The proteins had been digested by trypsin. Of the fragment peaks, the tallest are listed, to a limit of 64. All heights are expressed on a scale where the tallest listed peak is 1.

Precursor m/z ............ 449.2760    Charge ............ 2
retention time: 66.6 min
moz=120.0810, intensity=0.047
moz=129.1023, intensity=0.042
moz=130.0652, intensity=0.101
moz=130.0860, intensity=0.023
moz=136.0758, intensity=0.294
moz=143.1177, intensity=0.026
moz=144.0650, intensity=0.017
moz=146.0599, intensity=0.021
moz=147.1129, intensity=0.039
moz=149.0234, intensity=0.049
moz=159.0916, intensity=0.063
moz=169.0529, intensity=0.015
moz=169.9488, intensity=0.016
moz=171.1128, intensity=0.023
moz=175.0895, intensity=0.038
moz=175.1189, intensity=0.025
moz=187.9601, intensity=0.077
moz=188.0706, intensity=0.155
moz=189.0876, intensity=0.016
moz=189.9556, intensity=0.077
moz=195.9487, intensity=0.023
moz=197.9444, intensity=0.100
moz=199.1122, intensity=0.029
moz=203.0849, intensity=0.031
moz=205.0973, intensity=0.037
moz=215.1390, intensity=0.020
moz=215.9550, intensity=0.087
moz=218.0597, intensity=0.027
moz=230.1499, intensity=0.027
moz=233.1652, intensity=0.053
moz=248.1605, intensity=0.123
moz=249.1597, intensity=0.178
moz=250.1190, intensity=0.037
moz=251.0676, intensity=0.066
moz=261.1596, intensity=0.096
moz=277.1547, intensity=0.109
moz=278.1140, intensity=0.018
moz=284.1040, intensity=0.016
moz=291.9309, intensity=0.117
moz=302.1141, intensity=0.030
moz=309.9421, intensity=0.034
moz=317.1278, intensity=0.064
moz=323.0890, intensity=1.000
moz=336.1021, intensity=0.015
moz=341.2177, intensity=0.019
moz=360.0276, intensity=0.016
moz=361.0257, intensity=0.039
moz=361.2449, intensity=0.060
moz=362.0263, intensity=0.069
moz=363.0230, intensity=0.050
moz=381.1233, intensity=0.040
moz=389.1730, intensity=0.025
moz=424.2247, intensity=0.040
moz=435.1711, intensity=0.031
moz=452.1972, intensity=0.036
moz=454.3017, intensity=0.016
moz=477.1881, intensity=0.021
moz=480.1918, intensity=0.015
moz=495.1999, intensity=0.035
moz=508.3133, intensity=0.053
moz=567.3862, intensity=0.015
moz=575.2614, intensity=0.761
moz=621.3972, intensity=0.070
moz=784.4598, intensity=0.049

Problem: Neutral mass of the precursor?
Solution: 896.537 Da = 2 × (m/z − 1.00728).

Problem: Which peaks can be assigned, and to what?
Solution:
| m/z | ion |
|---|---|
| 147.11 | y1 |
| 248.16 | y2 |
| 361.24 | y3 |
| 508.31 | y4 |
| 621.40 | y5 |
| 784.46 | y6 |
| 277.15 | b2 |
| 129.10 | y1-H2O |
| 130.09 | y1-NH3 |
| 230.15 | y2-H2O |
| 249.16 | a2 |
| 424.22 | int(YLF) |
| 120.08 | imm. F |
| 136.08 | imm. Y |

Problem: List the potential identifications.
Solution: IYLFLTK
Match probability: 99%

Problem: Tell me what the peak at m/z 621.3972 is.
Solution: The peak at m/z 621.3972 comes from y5, that is, the last 5 residues (LFLTK), charge 1+.

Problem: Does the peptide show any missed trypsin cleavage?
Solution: None.

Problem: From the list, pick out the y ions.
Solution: y1, y2, y3, y4, y5 and y6.